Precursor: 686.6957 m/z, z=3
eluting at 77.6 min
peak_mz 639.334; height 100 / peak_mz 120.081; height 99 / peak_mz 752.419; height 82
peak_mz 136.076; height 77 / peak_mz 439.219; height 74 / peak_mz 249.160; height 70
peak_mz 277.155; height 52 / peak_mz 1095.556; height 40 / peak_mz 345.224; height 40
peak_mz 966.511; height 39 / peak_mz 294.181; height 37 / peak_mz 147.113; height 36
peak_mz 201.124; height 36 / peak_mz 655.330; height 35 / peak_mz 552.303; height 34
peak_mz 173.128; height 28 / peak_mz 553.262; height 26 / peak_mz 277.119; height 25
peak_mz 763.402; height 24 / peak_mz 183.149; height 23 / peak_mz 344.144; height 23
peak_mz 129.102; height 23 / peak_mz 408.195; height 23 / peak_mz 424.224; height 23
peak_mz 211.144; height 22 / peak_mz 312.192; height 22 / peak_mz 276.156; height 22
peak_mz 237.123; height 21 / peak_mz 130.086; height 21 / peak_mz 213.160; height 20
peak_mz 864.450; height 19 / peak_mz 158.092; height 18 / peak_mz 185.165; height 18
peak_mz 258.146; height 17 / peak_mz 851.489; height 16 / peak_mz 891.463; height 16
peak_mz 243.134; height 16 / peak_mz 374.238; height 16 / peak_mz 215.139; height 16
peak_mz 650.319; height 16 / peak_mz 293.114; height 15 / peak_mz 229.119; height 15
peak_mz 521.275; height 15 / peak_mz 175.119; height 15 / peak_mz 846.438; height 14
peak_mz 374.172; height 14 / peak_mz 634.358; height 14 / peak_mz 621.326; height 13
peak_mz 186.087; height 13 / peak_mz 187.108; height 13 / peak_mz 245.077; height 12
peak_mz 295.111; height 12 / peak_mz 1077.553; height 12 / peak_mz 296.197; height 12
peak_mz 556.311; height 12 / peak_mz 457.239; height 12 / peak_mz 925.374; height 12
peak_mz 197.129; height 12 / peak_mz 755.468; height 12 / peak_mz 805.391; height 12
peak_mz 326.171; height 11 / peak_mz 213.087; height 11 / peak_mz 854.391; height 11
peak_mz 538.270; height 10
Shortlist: {"LYFEPLTVEDVLSIYEK": 0.99}
Calculated mass: 2057.0609 Da; Precursor mass error: +2.1 ppm; Source protein: Carbamoyl-phosphate synthase large subunit (carB, A0A857DFD0); Observed mass: 2057.065 Da; Order not fixed by the main ion series: L1-Y2
Peak assignments: 147.113 -> y1 | 276.156 -> y2 | 439.219 -> y3 | 552.303 -> y4 | 639.334 -> y5 | 752.419 -> y6 | 851.489 -> y7 | 966.511 -> y8 | 1095.556 -> y9 | 891.463 -> y15++ | 277.155 -> b2 | 424.224 -> b3 | 553.262 -> b4 | 650.319 -> b5 | 763.402 -> b6 | 864.450 -> b7 | 129.102 -> y1-H2O | 130.086 -> y1-NH3 | 258.146 -> y2-H2O | 621.326 -> y5-H2O | 1077.553 -> y9-H2O | 846.438 -> b7-H2O | 249.160 -> a2 | 173.128 -> internal TV-CO | 183.149 -> internal PL-CO | 185.165 -> internal VL-CO | 197.129 -> internal LT-H2O | 201.124 -> internal TV | 211.144 -> internal PL | 213.160 -> internal VL | 215.139 -> internal LT | 229.119 -> internal VE | 245.077 -> internal ED | 277.119 -> internal FE | 293.114 -> internal YE | 294.181 -> internal PLT-H2O | 312.192 -> internal PLT | 344.144 -> internal VED | 374.172 -> internal FEP | 655.330 -> internal PLTVED | 120.081 -> F immonium | 136.076 -> Y immonium

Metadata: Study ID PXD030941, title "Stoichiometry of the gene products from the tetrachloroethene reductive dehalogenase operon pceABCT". Taxon: Dehalobacter restrictus. The protein sample was treated with trypsin for digestion. Setup: Orbitrap Exploris 480, HCD.